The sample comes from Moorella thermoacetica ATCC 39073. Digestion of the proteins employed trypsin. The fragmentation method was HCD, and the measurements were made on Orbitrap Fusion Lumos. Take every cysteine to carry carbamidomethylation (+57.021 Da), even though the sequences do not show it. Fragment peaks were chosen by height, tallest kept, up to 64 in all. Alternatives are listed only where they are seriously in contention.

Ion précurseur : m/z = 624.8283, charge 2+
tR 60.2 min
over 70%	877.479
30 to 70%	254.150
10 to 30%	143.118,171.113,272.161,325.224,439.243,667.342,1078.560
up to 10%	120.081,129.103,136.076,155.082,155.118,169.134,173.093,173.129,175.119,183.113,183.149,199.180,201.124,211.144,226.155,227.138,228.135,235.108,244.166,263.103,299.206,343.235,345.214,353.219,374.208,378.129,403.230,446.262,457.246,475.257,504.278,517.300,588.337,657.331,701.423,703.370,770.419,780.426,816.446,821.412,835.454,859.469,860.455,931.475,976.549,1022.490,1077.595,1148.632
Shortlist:
- AVFDN(+0.98)LAATTPK | 99%
Formula: C56H89N13O19; Error: +1.8 ppm; Matched intensity: 21%; Cleavages seen: 9 of 11; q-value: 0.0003
Fragment ions: {"120.081": "immonium F", "129.103": "y1-H2O", "143.118": "a2", "171.113": "b2", "226.155": "y2-H2O", "227.138": "y2-NH3", "244.166": "y2", "345.214": "y3", "378.129": "int. FDN(+0.98)", "446.262": "y4", "517.300": "y5", "588.337": "y6", "701.423": "y7", "816.446": "y8", "931.475": "y9"}